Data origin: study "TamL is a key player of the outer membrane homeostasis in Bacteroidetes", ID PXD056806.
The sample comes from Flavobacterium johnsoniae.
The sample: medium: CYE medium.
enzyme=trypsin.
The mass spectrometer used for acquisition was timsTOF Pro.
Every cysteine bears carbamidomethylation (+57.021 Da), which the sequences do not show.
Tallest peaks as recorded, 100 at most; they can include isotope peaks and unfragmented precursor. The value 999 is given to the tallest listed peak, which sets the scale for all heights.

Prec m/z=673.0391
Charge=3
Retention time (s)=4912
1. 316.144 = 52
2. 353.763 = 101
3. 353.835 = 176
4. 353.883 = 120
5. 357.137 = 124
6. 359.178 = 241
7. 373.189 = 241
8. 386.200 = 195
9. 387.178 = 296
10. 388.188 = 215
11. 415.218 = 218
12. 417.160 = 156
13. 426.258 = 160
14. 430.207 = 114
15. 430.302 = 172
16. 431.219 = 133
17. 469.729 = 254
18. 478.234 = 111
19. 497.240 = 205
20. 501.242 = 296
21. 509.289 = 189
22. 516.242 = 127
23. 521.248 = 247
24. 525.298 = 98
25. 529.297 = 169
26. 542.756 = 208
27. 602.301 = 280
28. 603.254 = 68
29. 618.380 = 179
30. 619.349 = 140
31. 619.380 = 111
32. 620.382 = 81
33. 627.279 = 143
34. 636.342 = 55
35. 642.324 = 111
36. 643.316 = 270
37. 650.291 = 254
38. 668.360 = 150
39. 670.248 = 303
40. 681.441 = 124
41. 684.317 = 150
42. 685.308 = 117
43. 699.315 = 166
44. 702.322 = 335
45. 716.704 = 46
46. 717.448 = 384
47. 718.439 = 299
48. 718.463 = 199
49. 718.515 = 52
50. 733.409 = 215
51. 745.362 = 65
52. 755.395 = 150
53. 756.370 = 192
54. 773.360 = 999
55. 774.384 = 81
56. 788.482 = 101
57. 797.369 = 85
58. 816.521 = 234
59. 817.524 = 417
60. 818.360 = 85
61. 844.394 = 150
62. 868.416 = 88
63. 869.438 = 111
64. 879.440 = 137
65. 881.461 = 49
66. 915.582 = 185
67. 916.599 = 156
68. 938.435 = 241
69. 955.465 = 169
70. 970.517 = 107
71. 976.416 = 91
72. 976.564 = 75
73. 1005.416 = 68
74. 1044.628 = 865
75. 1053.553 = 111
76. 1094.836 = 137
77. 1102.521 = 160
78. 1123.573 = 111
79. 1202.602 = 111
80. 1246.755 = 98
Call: MQVAASNALSEVVVTSLGIK - 99%
Molecular formula: C87H153N23O29S; Mass error: +1.5 ppm; Share of listed intensity explained: 36%; Source protein: SusC-like TonB-dependent receptor (Fjoh_4559, A5FB67); Protein positions: 92-111; Protein's organism: Flavobacterium johnsoniae; Precursor neutral mass: 2016.095 Da
Annotated peaks:
m/z 773.360: b8
m/z 1044.628: y10
m/z 717.448: y7
m/z 702.322: b7
m/z 501.242: b5
m/z 359.178: b3
m/z 816.521: y8
m/z 415.218: int. SEVV
m/z 386.200: int. SNAL
m/z 915.582: y9
m/z 618.380: y6
m/z 430.302: y4
m/z 955.465: b10-H2O
m/z 1102.521: b11
m/z 684.317: b7-H2O
m/z 430.207: b4
m/z 619.380: y6 isotope
m/z 620.382: y6 2nd isotope
m/z 745.362: a8